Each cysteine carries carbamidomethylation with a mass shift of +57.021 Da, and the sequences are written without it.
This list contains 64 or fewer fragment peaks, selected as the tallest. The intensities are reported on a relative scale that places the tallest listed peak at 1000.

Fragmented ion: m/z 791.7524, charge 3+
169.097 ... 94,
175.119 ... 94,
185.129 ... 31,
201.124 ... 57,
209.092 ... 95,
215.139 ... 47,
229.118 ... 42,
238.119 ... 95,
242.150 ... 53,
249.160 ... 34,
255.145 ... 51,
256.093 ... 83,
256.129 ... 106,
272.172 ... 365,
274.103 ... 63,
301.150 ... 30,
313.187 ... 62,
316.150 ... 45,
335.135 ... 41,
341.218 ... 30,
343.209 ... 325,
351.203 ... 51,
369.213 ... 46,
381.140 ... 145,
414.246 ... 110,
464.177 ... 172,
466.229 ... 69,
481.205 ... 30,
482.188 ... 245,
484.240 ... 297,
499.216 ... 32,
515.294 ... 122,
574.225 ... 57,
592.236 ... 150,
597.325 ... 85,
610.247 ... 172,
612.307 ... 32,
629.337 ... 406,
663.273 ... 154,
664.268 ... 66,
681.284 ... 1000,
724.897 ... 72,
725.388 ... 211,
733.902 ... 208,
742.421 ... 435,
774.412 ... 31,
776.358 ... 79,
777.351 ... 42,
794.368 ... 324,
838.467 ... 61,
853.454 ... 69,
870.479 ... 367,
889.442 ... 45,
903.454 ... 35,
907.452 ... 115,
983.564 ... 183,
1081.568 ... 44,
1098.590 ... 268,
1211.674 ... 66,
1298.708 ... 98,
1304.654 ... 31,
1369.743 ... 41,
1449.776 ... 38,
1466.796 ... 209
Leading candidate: [Gln->pyro-Glu]-QPGDTQALIPASLDLQLNTAAPR
ID confidence: high
Other candidates: none
PTMs: cyclisation to pyroglutamate on the N-terminus
Bonds covered: 20 of 22
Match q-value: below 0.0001
Protein's organism: Cupriavidus necator
Neutral mass: 2372.235 Da
Ions assigned: 175.119 [y1]; 272.172 [y2]; 343.209 [y3]; 414.246 [y4]; 515.294 [y5]; 629.337 [y6]; 742.421 [y7]; 870.479 [y8]; 983.564 [y9]; 1098.590 [y10]; 1211.674 [y11]; 1298.708 [y12]; 1369.743 [y13]; 1466.796 [y14]; 733.902 [y14++]; 209.092 [b2]; 381.140 [b4]; 482.188 [b5]; 610.247 [b6]; 681.284 [b7]; 794.368 [b8]; 907.452 [b9]; 255.145 [y2-NH3]; 612.307 [y6-NH3]; 725.388 [y7-NH3]; 853.454 [y8-NH3]; 1081.568 [y10-NH3]; 1449.776 [y14-NH3]; 724.897 [y14-H2O++]; 838.467 [y16-NH3++]; 464.177 [b5-H2O]; 592.236 [b6-H2O]; 663.273 [b7-H2O]; 776.358 [b8-H2O]; 889.442 [b9-H2O]; 238.119 [a3]; 169.097 [PA internal]; 185.129 [AL internal]; 201.124 [SL internal]; 229.118 [LD internal]; 242.150 [LQ internal]; 256.093 [GDT-H2O internal]; 256.129 [PAS internal]; 274.103 [GDT internal]; 301.150 [TQA internal]; 313.187 [QAL internal]; 316.150 [SLD internal]; 369.213 [IPAS internal]; 484.240 [PASLD internal]; 499.216 [PGDTQ internal]; 597.325 [PASLDL internal]

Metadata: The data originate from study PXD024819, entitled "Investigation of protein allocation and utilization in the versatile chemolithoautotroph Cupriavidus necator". The sample was taken from Cupriavidus necator H16. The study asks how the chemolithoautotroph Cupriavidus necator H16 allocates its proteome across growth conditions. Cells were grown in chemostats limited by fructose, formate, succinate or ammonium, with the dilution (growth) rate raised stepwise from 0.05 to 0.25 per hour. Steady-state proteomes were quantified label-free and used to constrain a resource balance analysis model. Experimental condition: strain: H16 (DSM 428); genome: GCA_000009285.2; material: whole cells; setting: chemostat steady state; medium: minimal medium, ammonium limitation (fructose carbon source); dilution rate: 0.25 per hour. Digestion: trypsin. Recorded with HCD fragmentation (instrument: Q Exactive HF).